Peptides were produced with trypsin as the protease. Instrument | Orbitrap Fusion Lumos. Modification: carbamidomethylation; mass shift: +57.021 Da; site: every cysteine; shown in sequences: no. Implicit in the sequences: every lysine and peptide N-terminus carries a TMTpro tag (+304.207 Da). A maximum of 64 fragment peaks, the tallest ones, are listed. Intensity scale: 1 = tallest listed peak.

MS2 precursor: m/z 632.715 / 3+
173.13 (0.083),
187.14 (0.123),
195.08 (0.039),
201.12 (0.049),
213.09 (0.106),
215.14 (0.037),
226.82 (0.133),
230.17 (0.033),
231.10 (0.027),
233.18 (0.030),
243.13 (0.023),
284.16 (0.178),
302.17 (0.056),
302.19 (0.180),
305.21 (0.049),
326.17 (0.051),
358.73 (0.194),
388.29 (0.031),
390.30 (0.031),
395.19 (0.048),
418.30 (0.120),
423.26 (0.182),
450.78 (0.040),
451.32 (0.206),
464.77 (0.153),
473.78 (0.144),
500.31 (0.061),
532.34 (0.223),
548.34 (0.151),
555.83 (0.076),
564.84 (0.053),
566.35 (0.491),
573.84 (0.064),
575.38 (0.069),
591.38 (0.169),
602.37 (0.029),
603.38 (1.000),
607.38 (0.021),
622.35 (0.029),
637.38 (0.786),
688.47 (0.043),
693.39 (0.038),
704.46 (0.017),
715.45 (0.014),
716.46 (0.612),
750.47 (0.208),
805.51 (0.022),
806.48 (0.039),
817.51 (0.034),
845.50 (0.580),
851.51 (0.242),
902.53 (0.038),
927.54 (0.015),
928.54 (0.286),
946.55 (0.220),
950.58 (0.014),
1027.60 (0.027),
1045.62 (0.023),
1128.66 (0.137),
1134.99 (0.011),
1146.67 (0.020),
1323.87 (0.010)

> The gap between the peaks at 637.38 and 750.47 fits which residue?
Here the gap is 113.09, a match for leucine or isoleucine (L/I) with its residue mass of 113.08.

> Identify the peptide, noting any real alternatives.
INALETVTIAS(+27.99)K
How sure: 0.90

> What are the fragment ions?
internal-TV-CO 173.13, internal-TI-CO 187.14, internal-TV 201.12, internal-ET-H2O 213.09, internal-TI 215.14, internal-ET 231.10, internal-LE 243.13, internal-TVT-H2O 284.16, internal-TVT 302.17, cleaved tag 305.21, a1+ 390.30, b1+ 418.30, y1+ 451.32, b2+ 532.34, y2-H2O+ 548.34, y2+ 566.35, a3+ 575.38, b3+ 603.38, y3+ 637.38, a4+ 688.47, b4+ 716.46, y4+ 750.47, a5+ 817.51, b5+ 845.50, y5+ 851.51, b6-H2O+ 928.54, b6+ 946.55, y6+ 950.58, b7-H2O+ 1027.60, b7+ 1045.62, b8-H2O+ 1128.66, b8+ 1146.67